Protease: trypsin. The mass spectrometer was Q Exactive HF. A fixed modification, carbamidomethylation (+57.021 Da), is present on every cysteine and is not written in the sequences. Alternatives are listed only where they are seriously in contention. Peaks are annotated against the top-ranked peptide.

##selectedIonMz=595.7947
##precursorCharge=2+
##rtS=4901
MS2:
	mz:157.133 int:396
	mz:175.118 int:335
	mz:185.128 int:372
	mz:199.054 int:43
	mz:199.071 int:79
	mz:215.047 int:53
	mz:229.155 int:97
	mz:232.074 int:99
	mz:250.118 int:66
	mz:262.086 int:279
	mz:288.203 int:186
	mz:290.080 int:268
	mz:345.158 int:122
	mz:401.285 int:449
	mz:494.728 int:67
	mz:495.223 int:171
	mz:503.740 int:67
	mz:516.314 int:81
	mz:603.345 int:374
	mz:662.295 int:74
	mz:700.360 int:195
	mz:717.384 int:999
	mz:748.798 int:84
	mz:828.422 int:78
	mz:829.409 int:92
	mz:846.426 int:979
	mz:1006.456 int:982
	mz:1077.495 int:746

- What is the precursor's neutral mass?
  1189.575 Da. Working: subtract the proton mass 1.00728 from the m/z, then multiply by 2.

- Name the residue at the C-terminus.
  Arginine, R.

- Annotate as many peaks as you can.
  157.13  a2
175.12  y1
185.13  b2
232.07  int AC
262.09  int CE-CO
290.08  int CE
345.16  b3
494.73  y8-H2O^2+
495.22  y8-NH3^2+
503.74  y8^2+
603.35  y5
700.36  y6-NH3
717.38  y6
828.42  y7-H2O
829.41  y7-NH3
846.43  y7
1006.46  y8
1077.50  y9

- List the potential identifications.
  1. LACENTDLVR, very high, 99%

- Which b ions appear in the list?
  b2 and b3.

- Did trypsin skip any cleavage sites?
  There are none.

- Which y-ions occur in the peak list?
  y1, y5, y6, y7, y8 and y9.

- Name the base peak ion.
  mz=717.384; ion=y6; description=the last 6 residues (NTDLVR), charge 1+